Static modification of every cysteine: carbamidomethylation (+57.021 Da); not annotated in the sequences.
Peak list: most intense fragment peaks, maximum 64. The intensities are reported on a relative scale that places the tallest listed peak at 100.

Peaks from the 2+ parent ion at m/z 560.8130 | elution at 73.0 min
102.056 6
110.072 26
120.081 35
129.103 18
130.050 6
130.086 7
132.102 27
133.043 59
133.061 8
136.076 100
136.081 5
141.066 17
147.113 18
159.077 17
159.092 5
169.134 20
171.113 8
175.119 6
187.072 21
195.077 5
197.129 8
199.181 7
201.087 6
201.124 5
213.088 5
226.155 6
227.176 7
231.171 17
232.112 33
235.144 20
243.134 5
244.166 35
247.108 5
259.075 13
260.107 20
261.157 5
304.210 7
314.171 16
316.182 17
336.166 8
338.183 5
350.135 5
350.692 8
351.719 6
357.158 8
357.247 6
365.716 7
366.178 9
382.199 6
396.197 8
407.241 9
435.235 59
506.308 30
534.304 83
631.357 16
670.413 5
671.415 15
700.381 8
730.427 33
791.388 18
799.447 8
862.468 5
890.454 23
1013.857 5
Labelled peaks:
  132.10 y1 +L
  231.17 y2 +V
  197.13 b2 +VP
  435.24 b4 +TH
  534.30 b5 +V
  631.36 b6 +P
  316.18 b6++
  730.43 b7 +V
  365.72 b7++
  890.45 b8 +C
  169.13 a2
  407.24 a4
  506.31 a5
  336.17 int(PTH)
  338.18 int(THV)
  357.16 int(PVC)
  110.07 imm H
  133.04 imm C(cam)
Candidate sequences:
#1 VPTHVPVCVL (0.99)
Share of listed intensity explained: 44% | Backbone bonds with an ion: 7 of 9 | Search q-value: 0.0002 | Protein: Rab-like protein 6 (RABL6, Q3YEC7) | Position in protein: 165-174 | Protein's organism: Homo sapiens | Neutral mass: 1119.611 Da | Peptide ends: one end was not made by the enzyme

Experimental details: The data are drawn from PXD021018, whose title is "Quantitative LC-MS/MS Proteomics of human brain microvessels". Sample origin: Homo sapiens. The sample: material: brain microvessels; extract: tryptic peptides (FASP). Protein digestion was performed with trypsin. Instrument and fragmentation method: Q Exactive HF, HCD.